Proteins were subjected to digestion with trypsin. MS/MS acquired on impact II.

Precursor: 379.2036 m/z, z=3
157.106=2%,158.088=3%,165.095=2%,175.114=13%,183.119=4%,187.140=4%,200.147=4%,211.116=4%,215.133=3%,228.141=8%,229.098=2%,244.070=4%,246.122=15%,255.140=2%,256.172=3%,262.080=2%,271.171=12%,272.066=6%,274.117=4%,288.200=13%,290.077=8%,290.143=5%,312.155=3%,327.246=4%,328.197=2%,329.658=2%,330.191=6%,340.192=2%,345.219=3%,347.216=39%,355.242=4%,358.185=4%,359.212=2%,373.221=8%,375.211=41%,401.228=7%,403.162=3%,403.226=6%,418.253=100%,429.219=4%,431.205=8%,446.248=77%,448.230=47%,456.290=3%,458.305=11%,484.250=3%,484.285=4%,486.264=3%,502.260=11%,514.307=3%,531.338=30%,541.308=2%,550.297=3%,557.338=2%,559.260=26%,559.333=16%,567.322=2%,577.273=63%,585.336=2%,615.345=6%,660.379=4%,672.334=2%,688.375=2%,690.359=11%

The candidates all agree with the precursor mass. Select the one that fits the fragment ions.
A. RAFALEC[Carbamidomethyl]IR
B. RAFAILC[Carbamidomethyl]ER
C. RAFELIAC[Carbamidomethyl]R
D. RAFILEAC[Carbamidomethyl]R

A, sequence RAFALEC[Carbamidomethyl]IR. Count of matched b and y ions: 8 for A, 5 for B, 2 for C and 2 for D.

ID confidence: 0.99
Annotation:
mz,ion
157.106,y1-H2O
200.147,a2
211.116,b2-NH3
228.141,b2
271.171,y2-NH3
272.066,internal EC[Carbamidomethyl]-H2O
288.200,y2
290.077,internal EC[Carbamidomethyl]
347.216,a3
358.185,b3-NH3
375.211,b3
403.162,internal LEC[Carbamidomethyl]
418.253,a4
429.219,b4-NH3
431.205,y3-NH3
446.248,b4
448.230,y3
531.338,a5
559.260,y4-H2O
559.333,b5
577.273,y4
660.379,a6
688.375,b6
690.359,y5